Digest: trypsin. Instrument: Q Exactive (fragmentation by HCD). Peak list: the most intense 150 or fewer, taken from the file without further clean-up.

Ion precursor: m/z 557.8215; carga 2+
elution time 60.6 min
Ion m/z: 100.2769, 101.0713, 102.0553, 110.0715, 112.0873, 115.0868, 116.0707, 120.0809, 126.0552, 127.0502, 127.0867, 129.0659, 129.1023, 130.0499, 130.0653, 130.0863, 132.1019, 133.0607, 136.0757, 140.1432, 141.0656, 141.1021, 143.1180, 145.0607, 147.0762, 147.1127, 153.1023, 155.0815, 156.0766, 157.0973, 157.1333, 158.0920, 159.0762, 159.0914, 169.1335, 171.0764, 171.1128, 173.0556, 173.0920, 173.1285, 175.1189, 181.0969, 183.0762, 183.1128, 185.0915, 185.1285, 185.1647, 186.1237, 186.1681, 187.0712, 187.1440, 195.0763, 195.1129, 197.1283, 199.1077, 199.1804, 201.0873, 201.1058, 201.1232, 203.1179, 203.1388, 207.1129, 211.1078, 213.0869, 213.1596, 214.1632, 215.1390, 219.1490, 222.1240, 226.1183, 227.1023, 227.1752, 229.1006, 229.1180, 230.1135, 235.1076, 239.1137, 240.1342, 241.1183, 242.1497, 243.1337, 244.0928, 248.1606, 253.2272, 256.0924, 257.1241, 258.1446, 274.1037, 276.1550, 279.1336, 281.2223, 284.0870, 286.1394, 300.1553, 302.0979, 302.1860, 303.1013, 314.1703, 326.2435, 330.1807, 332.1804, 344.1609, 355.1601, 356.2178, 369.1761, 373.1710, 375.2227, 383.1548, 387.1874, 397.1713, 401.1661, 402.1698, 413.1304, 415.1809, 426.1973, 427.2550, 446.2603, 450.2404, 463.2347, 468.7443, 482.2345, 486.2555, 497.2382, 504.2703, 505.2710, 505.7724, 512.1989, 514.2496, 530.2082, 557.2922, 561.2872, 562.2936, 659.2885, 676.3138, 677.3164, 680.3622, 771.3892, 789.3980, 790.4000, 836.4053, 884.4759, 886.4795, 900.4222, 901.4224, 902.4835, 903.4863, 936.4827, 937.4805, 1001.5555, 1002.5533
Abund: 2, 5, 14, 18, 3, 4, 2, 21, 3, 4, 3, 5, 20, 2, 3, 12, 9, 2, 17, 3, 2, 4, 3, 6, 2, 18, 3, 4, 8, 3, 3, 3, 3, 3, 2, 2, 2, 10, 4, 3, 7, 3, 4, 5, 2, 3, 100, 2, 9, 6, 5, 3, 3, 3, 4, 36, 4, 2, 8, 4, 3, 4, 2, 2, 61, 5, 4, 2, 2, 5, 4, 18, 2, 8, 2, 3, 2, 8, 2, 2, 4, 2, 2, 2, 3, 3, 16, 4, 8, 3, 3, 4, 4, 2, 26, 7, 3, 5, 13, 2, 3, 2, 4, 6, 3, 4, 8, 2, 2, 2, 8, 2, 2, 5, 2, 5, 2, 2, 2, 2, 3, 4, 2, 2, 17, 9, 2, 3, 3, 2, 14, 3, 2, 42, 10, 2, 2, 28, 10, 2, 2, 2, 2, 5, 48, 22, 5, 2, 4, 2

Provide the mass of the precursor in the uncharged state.
Take the m/z, subtract 1.00728, multiply what remains by 2, and you get 1113.628 Da.

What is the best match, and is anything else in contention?
IVLLN(+0.98)GEVEK
Probability correct: 0.99

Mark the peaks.
102.0553: immonium E, 129.1023: y1-H2O, 130.0863: y1-NH3, 145.0607: N(+0.98)G-CO internal, 147.1127: y1, 159.0762: GE-CO internal, 173.0556: N(+0.98)G internal, 185.1647: a2, 186.1681: a2 M+1, 187.0712: GE internal, 199.1804: LL-CO internal, 201.1232: LN(+0.98)-CO internal, 213.1596: b2, 214.1632: b2 M+1, 227.1752: LL internal, 229.1180: LN(+0.98) internal, 258.1446: y2-H2O, 276.1550: y2, 284.0870: N(+0.98)GE-H2O internal, 286.1394: LN(+0.98)G internal, 302.0979: N(+0.98)GE internal, 303.1013: N(+0.98)GE internal M+1, 326.2435: b3, 375.2227: y3, 401.1661: N(+0.98)GEV internal, 402.1698: N(+0.98)GEV internal M+1, 415.1809: LN(+0.98)GE internal, 486.2555: y4-H2O, 504.2703: y4, 561.2872: y5, 562.2936: y5 M+1, 659.2885: y6-NH3, 676.3138: y6, 677.3164: y6 M+1, 771.3892: y7-H2O, 789.3980: y7, 790.4000: y7 M+1, 884.4759: y8-H2O, 902.4835: y8, 903.4863: y8 M+1, 1001.5555: y9, 1002.5533: y9 M+1

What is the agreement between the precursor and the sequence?
The computed m/z is 557.8213; the error is therefore +0.3 ppm.